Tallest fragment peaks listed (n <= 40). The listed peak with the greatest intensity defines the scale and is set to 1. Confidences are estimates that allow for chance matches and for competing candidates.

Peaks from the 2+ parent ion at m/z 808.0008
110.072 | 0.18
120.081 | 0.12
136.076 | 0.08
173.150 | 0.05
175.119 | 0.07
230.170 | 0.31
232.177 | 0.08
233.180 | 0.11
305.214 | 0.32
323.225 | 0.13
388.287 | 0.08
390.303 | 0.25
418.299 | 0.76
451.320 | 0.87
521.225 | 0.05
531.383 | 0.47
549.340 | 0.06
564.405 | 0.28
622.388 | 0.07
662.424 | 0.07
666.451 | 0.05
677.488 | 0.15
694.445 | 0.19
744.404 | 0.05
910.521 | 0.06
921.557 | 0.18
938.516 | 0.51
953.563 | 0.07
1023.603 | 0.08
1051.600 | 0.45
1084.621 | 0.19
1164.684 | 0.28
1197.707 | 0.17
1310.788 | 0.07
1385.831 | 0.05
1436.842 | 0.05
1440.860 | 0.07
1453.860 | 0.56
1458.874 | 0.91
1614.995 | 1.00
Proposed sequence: [TMTpro]-LLYDELIK[TMTpro] - 99%
Mods: a TMTpro tag on the N-terminus and a TMTpro tag on K8
Formula: C64[13C]14H129N11[15N]4O20
Precursor mass error: -1.2 ppm
Share of listed intensity explained: 67%
Protein: DNA-dependent protein kinase catalytic subunit (LOC103061618, A0A9F2WJ16)
Location: 571-578
Order not shown by the fragments: D4-E5
Peak annotations:
451.32 y1
564.41 y2
677.49 y3
921.56 y5
1084.62 y6
1197.71 y7
418.30 b1
531.38 b2
694.45 b3
938.52 b5
1051.60 b6
1164.68 b7
390.30 a1
666.45 a3
910.52 a5
1023.60 a6
1615.00 precursor
521.23 internal LYDE
136.08 imm(Y)
305.21 tag ion

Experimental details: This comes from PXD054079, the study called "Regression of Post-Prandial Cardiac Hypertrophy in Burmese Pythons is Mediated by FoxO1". Taxonomy: Python bivittatus. Sample conditions: material: heart ventricle tissue; mixed: pooled feeding timepoints (TMT multiplex). For digestion, trypsin was used. Instrument used: Q Exactive HF-X. Fragments with a clear isotope pattern were recalculated as singly charged ions.